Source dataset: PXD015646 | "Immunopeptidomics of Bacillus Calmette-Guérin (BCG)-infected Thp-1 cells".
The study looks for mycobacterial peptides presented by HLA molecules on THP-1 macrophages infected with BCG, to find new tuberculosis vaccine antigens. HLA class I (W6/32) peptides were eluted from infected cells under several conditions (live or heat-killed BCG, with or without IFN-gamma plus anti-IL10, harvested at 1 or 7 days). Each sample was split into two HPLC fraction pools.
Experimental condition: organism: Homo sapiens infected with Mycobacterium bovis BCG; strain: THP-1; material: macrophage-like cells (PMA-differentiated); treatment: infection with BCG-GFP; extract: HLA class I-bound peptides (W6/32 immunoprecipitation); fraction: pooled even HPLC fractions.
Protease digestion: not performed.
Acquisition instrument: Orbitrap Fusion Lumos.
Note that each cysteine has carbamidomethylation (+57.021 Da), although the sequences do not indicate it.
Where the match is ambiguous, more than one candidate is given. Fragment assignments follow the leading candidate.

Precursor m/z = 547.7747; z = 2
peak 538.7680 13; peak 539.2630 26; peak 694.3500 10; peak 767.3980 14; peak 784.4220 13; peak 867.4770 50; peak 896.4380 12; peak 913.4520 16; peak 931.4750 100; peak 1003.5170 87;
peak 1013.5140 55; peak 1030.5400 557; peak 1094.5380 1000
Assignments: 1094.5380: precursor; 539.2630: precursor-17^2+; 913.4520: b7; 767.3980: b6-17; 538.7680: precursor-18^2+; 784.4220: b6; 896.4380: b7-17; 694.3500: y5
First choice: M(ox)PRNLREY, 0.90
PTMs: oxidation on M1 | Formula: C46H75N15O14S | Mass error: +0.9 ppm | Source protein: Squalene monooxygenase (SQLE, Q14534) | Residues: 352-359 | Precursor neutral mass: 1093.535 Da | Order taken from the database: M1-R3, N4-R6